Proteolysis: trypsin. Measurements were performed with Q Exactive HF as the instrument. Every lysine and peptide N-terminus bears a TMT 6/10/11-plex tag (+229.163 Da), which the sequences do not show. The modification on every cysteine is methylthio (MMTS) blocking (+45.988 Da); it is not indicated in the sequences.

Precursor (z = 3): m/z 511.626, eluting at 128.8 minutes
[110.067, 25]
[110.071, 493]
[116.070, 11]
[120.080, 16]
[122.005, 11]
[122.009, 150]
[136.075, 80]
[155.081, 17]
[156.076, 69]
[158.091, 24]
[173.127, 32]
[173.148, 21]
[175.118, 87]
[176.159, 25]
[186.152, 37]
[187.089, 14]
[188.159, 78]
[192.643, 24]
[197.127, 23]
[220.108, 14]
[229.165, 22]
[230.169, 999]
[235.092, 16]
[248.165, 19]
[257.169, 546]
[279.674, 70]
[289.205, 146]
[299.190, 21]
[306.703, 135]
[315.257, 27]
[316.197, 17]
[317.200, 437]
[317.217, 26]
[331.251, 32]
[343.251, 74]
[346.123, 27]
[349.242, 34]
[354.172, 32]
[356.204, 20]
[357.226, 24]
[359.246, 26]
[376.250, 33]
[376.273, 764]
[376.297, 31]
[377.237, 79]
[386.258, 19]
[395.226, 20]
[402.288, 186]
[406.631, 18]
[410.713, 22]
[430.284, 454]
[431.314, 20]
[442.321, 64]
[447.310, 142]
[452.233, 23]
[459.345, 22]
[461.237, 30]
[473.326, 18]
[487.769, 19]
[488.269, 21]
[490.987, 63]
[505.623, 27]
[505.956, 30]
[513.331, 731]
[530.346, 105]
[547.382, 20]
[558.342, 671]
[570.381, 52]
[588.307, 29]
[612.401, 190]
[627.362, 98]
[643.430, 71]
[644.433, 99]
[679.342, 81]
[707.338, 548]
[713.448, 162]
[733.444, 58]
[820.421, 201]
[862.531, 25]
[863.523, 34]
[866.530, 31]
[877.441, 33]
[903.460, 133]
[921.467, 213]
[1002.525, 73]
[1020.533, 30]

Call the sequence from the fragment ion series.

Precursor m/z 511.626, charge 3+, neutral mass 1531.856 Da.

From a start of water plus a proton (19.018), the y ions read from the C-terminal end:
y1 376.273: +357.255 = K(+229.16)
y2 513.331: +137.058 = H
y3 612.401: +99.070 = V
y4 713.448: +101.047 = T
Intact peptide (MH+) less the final y ion: 819.42 = a gap, not read here

b series, read from the N-terminus, beginning at a proton (1.007):
b1 317.200: +316.193 = S with the terminal +229.16
b2 430.284: +113.084 = L/I
b3 558.342: +128.058 = Q
b4 707.338: +148.996 = C(+45.99)
b5 820.421: +113.083 = L/I
b6 921.467: +101.046 = T
b7 1020.533: +99.066 = V
End of the b ladder to MH+ - H2O: 494.32 = tentatively H + K(+229.16), order unknown

The peptide in the match is SIQCLTVHK, at 1531.862 Da by calculation. The ladders do not distinguish L from I.

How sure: 0.99
Labelled peaks: immonium H at 110.071, tag ion at 230.169, y(2)(2+) at 257.169, a(1) at 289.205, y(3)(2+) at 306.703, b(1) at 317.200, y(4)(2+) at 357.226, y(1)-NH3 at 359.246, y(1) at 376.273, a(2) at 402.288, b(2) at 430.284, y(6)(2+) at 488.269, precursor-H2O(3+) at 505.623, precursor-H2O(3+) isotope at 505.956, y(2) at 513.331, a(3) at 530.346, b(3) at 558.342, y(3) at 612.401, a(4) at 679.342, b(4) at 707.338, y(4) at 713.448, b(5) at 820.421, b(6)-H2O at 903.460, b(6) at 921.467, b(7)-H2O at 1002.525, b(7) at 1020.533